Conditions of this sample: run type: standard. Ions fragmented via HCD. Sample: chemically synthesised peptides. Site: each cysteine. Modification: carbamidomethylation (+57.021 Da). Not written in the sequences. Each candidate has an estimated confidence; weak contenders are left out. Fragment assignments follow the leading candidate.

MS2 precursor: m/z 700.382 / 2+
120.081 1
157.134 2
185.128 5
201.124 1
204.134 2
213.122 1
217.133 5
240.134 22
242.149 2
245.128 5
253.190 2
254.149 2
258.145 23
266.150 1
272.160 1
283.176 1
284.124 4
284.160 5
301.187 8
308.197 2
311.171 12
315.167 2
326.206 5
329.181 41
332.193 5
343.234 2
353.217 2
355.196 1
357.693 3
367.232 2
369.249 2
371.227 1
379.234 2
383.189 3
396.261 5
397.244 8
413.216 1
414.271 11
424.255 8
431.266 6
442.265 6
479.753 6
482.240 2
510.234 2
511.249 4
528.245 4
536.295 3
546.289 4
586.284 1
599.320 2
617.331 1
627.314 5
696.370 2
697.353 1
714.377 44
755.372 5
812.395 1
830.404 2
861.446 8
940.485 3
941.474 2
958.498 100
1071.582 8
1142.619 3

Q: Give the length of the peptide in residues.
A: The peptide is 14 residues long.

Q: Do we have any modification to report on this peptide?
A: No.

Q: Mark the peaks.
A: [(204.134, "y2 +GK"), (332.193, "y3 +Q"), (431.266, "y4 +V"), (546.289, "y5 +D"), (617.331, "y6 +A"), (714.377, "y7 +P"), (357.693, "y7^2"), (861.446, "y8 +F"), (958.498, "y9 +P"), (479.753, "y9^2"), (1071.582, "y10 +L"), (536.295, "y10^2"), (1142.619, "y11 +A"), (258.145, "b3 +GSL"), (329.181, "b4 +A"), (442.265, "b5 +L"), (315.167, "y3-17"), (599.320, "y6-18"), (696.370, "y7-18"), (697.353, "y7-17"), (940.485, "y9-18"), (941.474, "y9-17"), (240.134, "b3-18"), (311.171, "b4-18"), (424.255, "b5-18"), (301.187, "a4"), (414.271, "a5"), (157.134, "int(LA-28)"), (185.128, "int(LA)"), (201.124, "int(SL)"), (217.133, "int(PF-28)"), (245.128, "int(PF)"), (254.149, "int(SLA-18)"), (272.160, "int(SLA)"), (284.124, "int(PAD)"), (383.189, "int(PADV)"), (413.216, "int(PFPA)"), (511.249, "int(PADVQ)"), (528.245, "int(PFPAD)"), (627.314, "int(PFPADV)"), (120.081, "imm. F")]

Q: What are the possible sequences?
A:
- GSLALPFPADVQGK, probability 99%

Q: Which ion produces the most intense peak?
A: Ion y9 is the peak at m/z 958.498: the last 9 residues (PFPADVQGK), charge 1+.

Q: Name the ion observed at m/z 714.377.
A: The peak at m/z 714.377 is the ion y7, which here means the last 7 residues (PADVQGK), charge 1+.